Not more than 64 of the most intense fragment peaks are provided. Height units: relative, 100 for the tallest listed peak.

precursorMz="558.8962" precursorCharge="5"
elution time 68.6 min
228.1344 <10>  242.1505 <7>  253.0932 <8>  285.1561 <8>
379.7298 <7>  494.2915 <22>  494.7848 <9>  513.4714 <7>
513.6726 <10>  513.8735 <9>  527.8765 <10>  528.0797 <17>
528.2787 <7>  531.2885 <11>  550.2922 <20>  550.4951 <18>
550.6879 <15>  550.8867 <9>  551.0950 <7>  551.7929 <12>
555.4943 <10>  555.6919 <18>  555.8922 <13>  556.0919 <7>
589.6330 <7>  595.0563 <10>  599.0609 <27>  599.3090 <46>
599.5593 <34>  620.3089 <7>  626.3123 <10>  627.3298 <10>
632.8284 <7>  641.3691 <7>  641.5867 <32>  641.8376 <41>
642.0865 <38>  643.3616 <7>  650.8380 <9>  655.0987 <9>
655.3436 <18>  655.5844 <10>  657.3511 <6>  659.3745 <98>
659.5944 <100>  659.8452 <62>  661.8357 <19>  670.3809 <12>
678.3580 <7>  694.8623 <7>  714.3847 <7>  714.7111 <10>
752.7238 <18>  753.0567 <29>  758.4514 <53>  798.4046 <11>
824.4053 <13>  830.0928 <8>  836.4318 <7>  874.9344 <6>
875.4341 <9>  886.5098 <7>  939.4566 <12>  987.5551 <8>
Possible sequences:
#1 [Carbamyl]-LAGLHDAILRMPHGYDTQVGERGLK (prob. 0.90)
Backbone bonds with an ion: 11 of 24
Protein: Iron-sulfur clusters transporter ABCB7, mitochondrial (ABCB7, O75027)
Location: 584-608
Stretches of unproven order: L1-A2, A7-H13, G14-Y15, G20-K25
Peaks accounted for:
228.1344 <10>(b2+)  242.1505 <7>(int AGL)  253.0932 <8>(?)  285.1561 <8>(b3+)
379.7298 <7>(y7++)  494.2915 <22>(?)  494.7848 <9>(?)  513.4714 <7>(y23^5)
513.6726 <10>(y23^5 isotope)  513.8735 <9>(y23^5 2nd isotope)  527.8765 <10>(?)  528.0797 <17>(?)
528.2787 <7>(?)  531.2885 <11>(?)  550.2922 <20>(?)  550.4951 <18>(?)
550.6879 <15>(?)  550.8867 <9>(?)  551.0950 <7>(?)  551.7929 <12>(y10++)
555.4943 <10>(p-NH3^5)  555.6919 <18>(p-NH3^5 isotope)  555.8922 <13>(p-NH3^5 2nd isotope)  556.0919 <7>(p-NH3^5 3rd isotope)
589.6330 <7>(?)  595.0563 <10>(?)  599.0609 <27>(?)  599.3090 <46>(?)
599.5593 <34>(?)  620.3089 <7>(?)  626.3123 <10>(?)  627.3298 <10>(?)
632.8284 <7>(?)  641.3691 <7>(y6-H2O+)  641.5867 <32>(?)  641.8376 <41>(?)
642.0865 <38>(?)  643.3616 <7>(?)  650.8380 <9>(?)  655.0987 <9>(?)
655.3436 <18>(?)  655.5844 <10>(?)  657.3511 <6>(b12-H2O++)  659.3745 <98>(y6+)
659.5944 <100>(?)  659.8452 <62>(?)  661.8357 <19>(y12++)  670.3809 <12>(?)
678.3580 <7>(?)  694.8623 <7>(?)  714.3847 <7>(y19+++)  714.7111 <10>(?)
752.7238 <18>(y20+++)  753.0567 <29>(y20+++ isotope)  758.4514 <53>(y7+)  798.4046 <11>(y21+++)
824.4053 <13>(?)  830.0928 <8>(?)  836.4318 <7>(b15-NH3++)  874.9344 <6>(?)
875.4341 <9>(?)  886.5098 <7>(y8+)  939.4566 <12>(?)  987.5551 <8>(y9+)

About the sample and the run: Sample from Homo sapiens. Recorded for this sample: strain: U2OS; treatment: hydroxyurea; time: 24 h; extract: His10-SUMO-2 conjugate purification (denaturing). The digest was prepared with trypsin. These are HCD spectra.